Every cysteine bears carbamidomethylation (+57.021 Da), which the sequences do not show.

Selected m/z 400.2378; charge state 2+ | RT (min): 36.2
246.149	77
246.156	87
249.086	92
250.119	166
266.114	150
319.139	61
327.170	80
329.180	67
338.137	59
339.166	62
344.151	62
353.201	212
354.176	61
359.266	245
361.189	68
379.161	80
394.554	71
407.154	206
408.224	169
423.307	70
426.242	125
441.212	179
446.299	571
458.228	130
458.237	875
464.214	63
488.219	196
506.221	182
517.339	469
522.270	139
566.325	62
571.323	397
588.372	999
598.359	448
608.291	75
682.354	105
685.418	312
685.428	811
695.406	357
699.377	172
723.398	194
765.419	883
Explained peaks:
y3 359.266
y4 446.299
y5 517.339
y6 588.372
y7 685.428
b4 354.176
b5 441.212
b3-NH3 266.114
b6-H2O 522.270
PAAS internal 327.170
Putative IDs:
#1 NPAASVLK | 0.99
PTMs: none | Chemical formula: C35H62N10O11 | Cleavages seen: 5 of 7 | Neutral mass: 798.461 Da

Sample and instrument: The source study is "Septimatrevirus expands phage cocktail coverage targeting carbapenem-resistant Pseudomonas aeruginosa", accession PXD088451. The enzyme used for digestion was trypsin. The data come from timsTOF HT.